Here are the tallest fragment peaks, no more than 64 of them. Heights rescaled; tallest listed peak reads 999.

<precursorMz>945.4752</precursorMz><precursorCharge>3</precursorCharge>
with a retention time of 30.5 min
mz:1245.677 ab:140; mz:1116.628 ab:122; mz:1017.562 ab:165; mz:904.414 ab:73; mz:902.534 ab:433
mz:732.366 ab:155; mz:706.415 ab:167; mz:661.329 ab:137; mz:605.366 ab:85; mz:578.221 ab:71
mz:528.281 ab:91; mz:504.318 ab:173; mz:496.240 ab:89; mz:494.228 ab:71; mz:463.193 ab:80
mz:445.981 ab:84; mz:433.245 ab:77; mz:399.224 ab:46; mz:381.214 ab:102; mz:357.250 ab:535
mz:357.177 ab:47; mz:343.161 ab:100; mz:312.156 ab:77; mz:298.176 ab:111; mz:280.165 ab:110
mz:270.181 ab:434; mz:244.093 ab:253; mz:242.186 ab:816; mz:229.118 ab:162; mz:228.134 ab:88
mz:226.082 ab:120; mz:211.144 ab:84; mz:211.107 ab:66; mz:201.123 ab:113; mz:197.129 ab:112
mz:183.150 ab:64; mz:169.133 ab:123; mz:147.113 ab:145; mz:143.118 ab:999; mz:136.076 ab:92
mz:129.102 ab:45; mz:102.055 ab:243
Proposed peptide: [Carbamidomethyl]-IVYNNADGTEINEVEVDPVTTFPLK, favoured
Neutral mass: 2833.404 Da
Annotation: 102.055 (immonium E), 129.102 (y1-H2O), 136.076 (immonium Y), 143.118 (a1), 147.113 (y1), 169.133 (int. PV-CO), 183.150 (int. PL-CO), 197.129 (int. PV), 201.123 (int. VT), 211.107 (int. EV-H2O), 211.144 (int. PL), 226.082 (int. NE-H2O), 228.134 (int. IN), 229.118 (int. EV), 242.186 (a2), 244.093 (int. NE), 270.181 (b2), 280.165 (int. PVT-H2O), 298.176 (int. PVT), 312.156 (int. VDP), 343.161 (int. NEV), 357.177 (int. EIN), 357.250 (y3), 399.224 (int. PVTT), 433.245 (b3), 463.193 (int. YNNA), 504.318 (y4), 605.366 (y5), 661.329 (b5), 706.415 (y6), 732.366 (b6), 902.534 (y8), 904.414 (b8), 1017.562 (y9), 1116.628 (y10), 1245.677 (y11)

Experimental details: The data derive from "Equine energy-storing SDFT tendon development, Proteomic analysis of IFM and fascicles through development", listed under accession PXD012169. The sample is from Equus caballus. The digesting enzyme was trypsin. Instrument = Q Exactive.